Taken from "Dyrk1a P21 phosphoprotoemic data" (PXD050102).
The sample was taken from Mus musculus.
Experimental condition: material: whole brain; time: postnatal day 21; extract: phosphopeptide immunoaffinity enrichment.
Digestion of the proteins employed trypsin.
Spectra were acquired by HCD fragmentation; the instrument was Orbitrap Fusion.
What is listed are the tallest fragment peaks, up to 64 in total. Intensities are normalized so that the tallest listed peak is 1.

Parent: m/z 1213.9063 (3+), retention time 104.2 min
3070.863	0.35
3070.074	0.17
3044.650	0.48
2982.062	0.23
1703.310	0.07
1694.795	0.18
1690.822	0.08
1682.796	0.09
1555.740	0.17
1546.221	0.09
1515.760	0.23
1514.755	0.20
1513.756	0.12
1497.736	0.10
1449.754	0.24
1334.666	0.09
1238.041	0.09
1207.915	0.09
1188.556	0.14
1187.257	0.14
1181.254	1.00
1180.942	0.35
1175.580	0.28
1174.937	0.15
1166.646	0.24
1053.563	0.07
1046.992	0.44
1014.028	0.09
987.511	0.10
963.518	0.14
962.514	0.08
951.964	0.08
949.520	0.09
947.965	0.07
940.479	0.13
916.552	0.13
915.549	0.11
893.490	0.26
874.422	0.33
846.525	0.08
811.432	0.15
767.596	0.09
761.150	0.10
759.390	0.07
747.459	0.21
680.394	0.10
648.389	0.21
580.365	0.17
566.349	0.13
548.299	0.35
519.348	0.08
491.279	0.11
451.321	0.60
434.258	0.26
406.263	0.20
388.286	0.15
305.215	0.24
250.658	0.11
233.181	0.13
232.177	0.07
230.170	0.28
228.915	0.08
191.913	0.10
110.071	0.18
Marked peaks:
m/z 110.07: imm(H)
m/z 305.22: whole tag
m/z 406.26: a1+
m/z 434.26: b1+
m/z 451.32: y1+
m/z 548.30: b2+
m/z 566.35: y2+
m/z 680.39: y3+
m/z 759.39: b4+
m/z 811.43: y4+
m/z 874.42: b5+
m/z 940.48: y5+
m/z 947.97: b15++
m/z 987.51: b6+
m/z 1046.99: b17-H3PO4++
m/z 1053.56: y6+
m/z 1166.65: y7+
m/z 1181.25: prec-H3PO4+++
m/z 1188.56: b20-H3PO4++
m/z 1207.92: prec-H2O+++
m/z 1334.67: y22-H3PO4++
m/z 1449.75: y10+
m/z 1497.74: y25-H3PO4++
m/z 1546.22: b26-H3PO4++
Proposed peptides:
- (+304.21)-ENPNDLGGWAAHGDRES(+79.97)PADLLEMNDK(+304.21): high
Calculated monoisotopic mass: 3638.6958 Da; Precursor error: +0.4 ppm; Cleavages seen: 14 of 26; Protein match: Reticulon-3 (Rtn3, Q9ES97); Protein positions: 254-280; Protein's organism: Mus musculus